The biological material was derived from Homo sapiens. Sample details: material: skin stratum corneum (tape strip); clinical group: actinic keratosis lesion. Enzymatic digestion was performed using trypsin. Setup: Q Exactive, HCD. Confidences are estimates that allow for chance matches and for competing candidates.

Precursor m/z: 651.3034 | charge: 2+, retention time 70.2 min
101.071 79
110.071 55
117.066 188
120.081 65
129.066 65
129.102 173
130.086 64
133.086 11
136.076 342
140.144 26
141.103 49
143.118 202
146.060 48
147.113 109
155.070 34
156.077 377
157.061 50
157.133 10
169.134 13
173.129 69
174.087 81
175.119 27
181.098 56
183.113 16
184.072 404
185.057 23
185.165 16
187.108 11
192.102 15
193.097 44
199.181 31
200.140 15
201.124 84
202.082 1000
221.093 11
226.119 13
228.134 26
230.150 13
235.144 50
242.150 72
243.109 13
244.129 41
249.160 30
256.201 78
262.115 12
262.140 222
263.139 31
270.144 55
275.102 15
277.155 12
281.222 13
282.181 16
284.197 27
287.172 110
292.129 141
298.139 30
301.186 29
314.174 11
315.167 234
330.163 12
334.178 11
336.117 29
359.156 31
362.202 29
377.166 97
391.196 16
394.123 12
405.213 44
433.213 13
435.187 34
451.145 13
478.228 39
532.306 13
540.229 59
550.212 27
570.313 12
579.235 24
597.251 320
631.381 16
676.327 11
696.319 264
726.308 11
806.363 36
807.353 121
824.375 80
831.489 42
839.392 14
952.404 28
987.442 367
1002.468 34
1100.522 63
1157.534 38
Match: [Carbamidomethyl]-SGIYQVGYDDK
Posterior probability: 75%
Next best: nothing close
Interpreted peaks: {"147.113": "y1", "262.140": "y2", "377.166": "y3", "540.229": "y4", "597.251": "y5", "696.319": "y6", "824.375": "y7", "987.442": "y8", "1100.522": "y9", "202.082": "b2", "315.167": "b3", "478.228": "b4", "129.102": "y1-H2O", "130.086": "y1-NH3", "244.129": "y2-H2O", "359.156": "y3-H2O", "579.235": "y5-H2O", "806.363": "y7-H2O", "807.353": "y7-NH3", "184.072": "b2-H2O", "117.066": "a1", "174.087": "a2", "287.172": "a3", "193.097": "int GY-CO", "200.140": "int QV-CO", "221.093": "int GY", "228.134": "int QV", "249.160": "int IY-CO", "277.155": "int IY", "292.129": "int YQ", "334.178": "int GIY", "336.117": "int GYD", "391.196": "int YQV", "394.123": "int YDD", "405.213": "int IYQ", "435.187": "int VGYD", "451.145": "int GYDD", "101.071": "immonium Q", "136.076": "immonium Y"}